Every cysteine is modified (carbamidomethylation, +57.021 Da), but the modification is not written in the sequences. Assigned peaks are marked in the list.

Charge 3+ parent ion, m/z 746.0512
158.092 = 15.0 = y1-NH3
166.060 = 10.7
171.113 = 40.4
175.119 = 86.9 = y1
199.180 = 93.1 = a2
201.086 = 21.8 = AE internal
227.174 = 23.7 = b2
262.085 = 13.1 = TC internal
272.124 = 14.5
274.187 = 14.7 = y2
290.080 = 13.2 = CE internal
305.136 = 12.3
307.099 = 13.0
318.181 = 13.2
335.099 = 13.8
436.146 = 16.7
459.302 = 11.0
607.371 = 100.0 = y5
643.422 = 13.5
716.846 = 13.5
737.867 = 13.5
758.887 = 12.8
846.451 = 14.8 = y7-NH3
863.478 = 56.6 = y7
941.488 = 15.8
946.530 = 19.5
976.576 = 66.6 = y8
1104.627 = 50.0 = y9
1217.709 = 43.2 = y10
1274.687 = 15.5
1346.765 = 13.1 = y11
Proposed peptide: IITCEDSAELQLQQPHVVR [high]
Explained intensity: 71% | Bonds covered: 9 of 18 | Observed mass: 2235.132 Da

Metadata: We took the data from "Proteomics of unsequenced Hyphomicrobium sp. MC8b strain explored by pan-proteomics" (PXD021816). Origin (species): Hyphomicrobium sp. MC8b. The sample: strain: MC8b; material: cells; medium: mineral minimal medium; time: exponential phase; genome: PRJEB40967. Digestion enzyme: trypsin. Instrument for these spectra: Q Exactive HF.